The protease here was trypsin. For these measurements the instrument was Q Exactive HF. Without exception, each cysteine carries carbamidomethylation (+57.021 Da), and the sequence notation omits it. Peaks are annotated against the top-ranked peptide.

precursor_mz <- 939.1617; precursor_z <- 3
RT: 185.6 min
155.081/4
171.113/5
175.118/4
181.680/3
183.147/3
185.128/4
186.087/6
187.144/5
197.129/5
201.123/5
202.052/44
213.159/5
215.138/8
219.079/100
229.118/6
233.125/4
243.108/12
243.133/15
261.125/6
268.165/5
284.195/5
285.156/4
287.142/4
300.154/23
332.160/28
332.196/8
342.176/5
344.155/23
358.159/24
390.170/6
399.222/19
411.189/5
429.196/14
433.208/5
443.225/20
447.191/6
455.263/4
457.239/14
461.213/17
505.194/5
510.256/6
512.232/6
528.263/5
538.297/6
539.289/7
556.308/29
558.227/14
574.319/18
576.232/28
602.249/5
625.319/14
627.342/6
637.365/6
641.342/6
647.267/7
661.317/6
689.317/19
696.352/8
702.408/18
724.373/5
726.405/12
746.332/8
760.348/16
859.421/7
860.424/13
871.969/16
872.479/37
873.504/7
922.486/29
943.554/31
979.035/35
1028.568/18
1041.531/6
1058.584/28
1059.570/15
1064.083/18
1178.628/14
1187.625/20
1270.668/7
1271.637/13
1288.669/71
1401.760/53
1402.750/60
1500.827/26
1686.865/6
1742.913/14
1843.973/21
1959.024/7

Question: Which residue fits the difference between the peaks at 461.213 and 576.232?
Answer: The gap amounts to 115.019; the matching residue is aspartate (D) at residue mass 115.027.

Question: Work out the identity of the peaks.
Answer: 219.079 -> b2, 1288.669 -> y12, 1401.760 -> y13, 979.035 -> y19++, 943.554 -> y9, 556.308 -> y5-H2O, 922.486 -> y18++, 576.232 -> b5, 1058.584 -> y10, 332.160 -> b3, 1500.827 -> y14, 358.159 -> LED internal, 344.155 -> TGGQ internal, 300.154 -> DIA internal, 1843.973 -> y18, 1187.625 -> y11, 443.225 -> y4-H2O, 399.222 -> DIAV internal, 689.317 -> b6, 574.319 -> y5, 1028.568 -> y20++, 702.408 -> y6, 1064.083 -> y21++, 461.213 -> b4, 871.969 -> y17++, 760.348 -> b7, 243.133 -> LE internal, 429.196 -> EDIA internal, 1742.913 -> y17, 625.319 -> b6-CH4SO, 558.227 -> b5-H2O, 1271.637 -> y12-NH3, 243.108 -> GGQ internal, 215.138 -> LT internal, 332.196 -> y3, 696.352 -> b7-CH4SO, 859.421 -> b8, 1270.668 -> y12-H2O, 229.118 -> DI internal, 390.170 -> M[Oxidation]LE internal, 661.317 -> a6, 186.087 -> GQ internal, 512.232 -> b5-CH4SO, 261.125 -> M[Oxidation]L internal, 342.176 -> GGQV internal, 505.194 -> M[Oxidation]LED internal, 201.123 -> y2-NH3, 171.113 -> AV internal, 187.144 -> LT-CO internal, 213.159 -> VL internal, 284.195 -> IAV internal, 197.129 -> LT-H2O internal, 433.208 -> a4, 268.165 -> b3-CH4SO, 285.156 -> GQV internal, 185.128 -> IA internal, 155.081 -> b2-CH4SO

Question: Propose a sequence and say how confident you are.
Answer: AM[Oxidation]LEDIAVLTGGQVITEDAGLKLENAK
Certainty: very high

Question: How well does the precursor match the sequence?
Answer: The calculated m/z equals 939.1634; accordingly, the error equals -1.8 ppm.

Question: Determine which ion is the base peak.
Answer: The signal at m/z 219.079 is annotated b2: the first 2 residues (AM), charge 1+.

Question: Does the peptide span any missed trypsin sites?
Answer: The sequence shows 1: after K22.

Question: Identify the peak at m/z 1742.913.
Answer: At m/z 1742.913: y17, corresponding to the last 17 residues (GGQVITEDAGLKLENAK), charge 1+.